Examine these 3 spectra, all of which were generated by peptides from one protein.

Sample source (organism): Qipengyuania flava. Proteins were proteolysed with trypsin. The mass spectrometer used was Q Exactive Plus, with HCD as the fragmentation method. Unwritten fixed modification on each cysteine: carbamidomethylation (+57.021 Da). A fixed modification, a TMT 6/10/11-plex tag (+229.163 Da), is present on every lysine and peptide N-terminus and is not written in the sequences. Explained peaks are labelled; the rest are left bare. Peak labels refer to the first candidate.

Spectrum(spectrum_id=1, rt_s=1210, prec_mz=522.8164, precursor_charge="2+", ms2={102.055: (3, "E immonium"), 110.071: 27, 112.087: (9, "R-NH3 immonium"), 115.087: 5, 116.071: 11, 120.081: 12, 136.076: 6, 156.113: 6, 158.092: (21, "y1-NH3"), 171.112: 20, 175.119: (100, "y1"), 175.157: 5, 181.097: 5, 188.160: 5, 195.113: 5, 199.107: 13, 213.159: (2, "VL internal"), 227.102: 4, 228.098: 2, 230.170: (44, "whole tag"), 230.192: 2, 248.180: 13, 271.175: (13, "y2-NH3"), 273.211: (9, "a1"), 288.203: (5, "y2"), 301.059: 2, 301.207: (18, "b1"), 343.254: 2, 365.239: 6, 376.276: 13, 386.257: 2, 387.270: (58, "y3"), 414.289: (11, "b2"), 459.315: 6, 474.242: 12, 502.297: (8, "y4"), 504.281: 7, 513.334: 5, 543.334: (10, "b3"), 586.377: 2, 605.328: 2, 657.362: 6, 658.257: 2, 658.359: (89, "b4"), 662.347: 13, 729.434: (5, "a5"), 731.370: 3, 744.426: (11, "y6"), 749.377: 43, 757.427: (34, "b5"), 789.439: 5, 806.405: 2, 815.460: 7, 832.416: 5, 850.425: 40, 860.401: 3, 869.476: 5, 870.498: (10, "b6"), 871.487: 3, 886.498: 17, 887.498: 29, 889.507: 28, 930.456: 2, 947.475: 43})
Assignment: AIEDVLR
Confidence: 99%

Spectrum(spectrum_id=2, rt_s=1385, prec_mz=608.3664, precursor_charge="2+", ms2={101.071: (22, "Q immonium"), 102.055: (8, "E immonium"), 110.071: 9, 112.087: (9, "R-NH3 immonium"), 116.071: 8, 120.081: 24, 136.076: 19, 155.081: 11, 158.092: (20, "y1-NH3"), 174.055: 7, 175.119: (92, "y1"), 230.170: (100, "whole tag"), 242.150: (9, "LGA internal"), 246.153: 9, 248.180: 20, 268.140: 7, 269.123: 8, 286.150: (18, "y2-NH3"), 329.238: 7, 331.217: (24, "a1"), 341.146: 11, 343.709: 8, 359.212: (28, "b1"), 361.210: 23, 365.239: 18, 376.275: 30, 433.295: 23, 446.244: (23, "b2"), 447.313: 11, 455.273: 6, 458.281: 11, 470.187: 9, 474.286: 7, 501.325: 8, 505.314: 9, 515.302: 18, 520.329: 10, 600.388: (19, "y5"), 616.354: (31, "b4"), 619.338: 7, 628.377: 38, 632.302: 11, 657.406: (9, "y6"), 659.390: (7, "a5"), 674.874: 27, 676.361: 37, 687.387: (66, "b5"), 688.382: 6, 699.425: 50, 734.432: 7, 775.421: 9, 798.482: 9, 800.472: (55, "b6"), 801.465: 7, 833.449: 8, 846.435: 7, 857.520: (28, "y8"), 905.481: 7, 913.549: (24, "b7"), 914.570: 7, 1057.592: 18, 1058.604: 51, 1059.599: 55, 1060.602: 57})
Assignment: ESLGALLQR
Confidence: 99%

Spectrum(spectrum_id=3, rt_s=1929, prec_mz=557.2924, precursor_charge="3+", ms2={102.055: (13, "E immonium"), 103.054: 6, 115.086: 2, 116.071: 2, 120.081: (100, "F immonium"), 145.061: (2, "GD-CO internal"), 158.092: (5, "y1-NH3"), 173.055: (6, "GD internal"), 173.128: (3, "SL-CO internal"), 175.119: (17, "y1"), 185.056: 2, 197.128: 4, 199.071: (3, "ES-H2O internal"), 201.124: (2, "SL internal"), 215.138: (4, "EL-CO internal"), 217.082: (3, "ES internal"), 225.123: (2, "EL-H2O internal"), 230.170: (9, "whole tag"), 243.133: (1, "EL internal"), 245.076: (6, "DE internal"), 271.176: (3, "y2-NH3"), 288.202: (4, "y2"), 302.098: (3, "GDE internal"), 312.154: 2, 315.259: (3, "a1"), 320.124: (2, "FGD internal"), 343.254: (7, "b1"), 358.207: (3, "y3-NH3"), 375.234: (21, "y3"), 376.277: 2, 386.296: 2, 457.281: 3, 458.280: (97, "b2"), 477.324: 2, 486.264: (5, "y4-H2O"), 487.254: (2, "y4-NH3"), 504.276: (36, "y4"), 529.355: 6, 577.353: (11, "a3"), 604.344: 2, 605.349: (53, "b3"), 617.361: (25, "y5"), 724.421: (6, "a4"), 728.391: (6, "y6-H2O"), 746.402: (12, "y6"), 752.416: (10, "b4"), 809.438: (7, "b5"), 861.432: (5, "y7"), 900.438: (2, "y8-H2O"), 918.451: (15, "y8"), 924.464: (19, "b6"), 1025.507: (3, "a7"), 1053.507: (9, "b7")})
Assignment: LDFFGDELESLR
Confidence: 99%

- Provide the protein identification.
  Transcription-repair-coupling factor (mfd, A0A5P6NBV5).

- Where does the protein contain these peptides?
  ESLGALLQR (139-147), LDFFGDELESLR (182-193), AIEDVLR (614-620).

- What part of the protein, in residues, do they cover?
  The peptides cover 28 of the 1163 residues, i.e. 2%.